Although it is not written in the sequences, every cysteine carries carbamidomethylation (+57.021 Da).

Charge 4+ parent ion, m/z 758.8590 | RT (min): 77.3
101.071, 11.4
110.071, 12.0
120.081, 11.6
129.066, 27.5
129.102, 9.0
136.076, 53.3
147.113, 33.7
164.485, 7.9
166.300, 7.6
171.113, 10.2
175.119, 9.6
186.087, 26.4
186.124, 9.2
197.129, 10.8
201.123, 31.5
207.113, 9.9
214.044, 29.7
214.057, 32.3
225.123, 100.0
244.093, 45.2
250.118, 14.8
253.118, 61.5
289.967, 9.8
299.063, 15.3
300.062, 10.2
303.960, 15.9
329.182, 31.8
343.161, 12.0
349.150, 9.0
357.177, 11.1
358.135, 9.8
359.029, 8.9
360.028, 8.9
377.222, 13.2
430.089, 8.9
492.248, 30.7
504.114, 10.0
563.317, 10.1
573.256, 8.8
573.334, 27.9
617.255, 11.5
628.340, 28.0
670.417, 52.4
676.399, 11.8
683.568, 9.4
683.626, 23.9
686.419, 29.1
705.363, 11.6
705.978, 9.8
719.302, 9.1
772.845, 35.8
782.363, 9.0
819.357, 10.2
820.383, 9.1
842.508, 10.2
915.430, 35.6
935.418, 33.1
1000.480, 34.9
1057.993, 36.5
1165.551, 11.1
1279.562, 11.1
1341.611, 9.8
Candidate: GADINYANVDGLTALHQACIDDNVDMVK
Estimated confidence: 99%
Close rivals: none found
PTMs: only the fixed ones | Formula: C127H202N36O46S2 | Calculated mass: 3031.4015 Da | Error: +1.8 ppm | Explained intensity: 42% | Bond coverage: 15 of 27 | Measured neutral mass: 3031.407 Da | Residues the ladder does not order: G1-A2, N5-N8, G11-L12, T13-L15, H16-Q17, A18-I20, N23-V24, M26-V27
Fragment ions: 101.071 = a2; 110.071 = imm. H; 129.066 = b2; 129.102 = y1-H2O; 136.076 = imm. Y; 147.113 = y1; 244.093 = b3; 329.182 = a4; 343.161 = internal DIN; 349.150 = internal NYA; 357.177 = b4; 377.222 = y3; 492.248 = y4; 617.255 = b6-NH3; 705.363 = y6; 772.845 = y13++; 819.357 = b8; 820.383 = y7; 915.430 = y16++; 935.418 = y8; 1000.480 = y18++; 1057.993 = y19++; 1279.562 = y11

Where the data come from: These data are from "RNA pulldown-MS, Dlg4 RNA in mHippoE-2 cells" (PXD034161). The sample derives from Mus musculus. Conditions of this sample: strain: mHippoE-2; material: hippocampal cell line lysate; extract: RNA pulldown, streptavidin-agarose, biotin elution. Protein digestion was performed with trypsin. The experiment used Q Exactive HF as its mass spectrometer.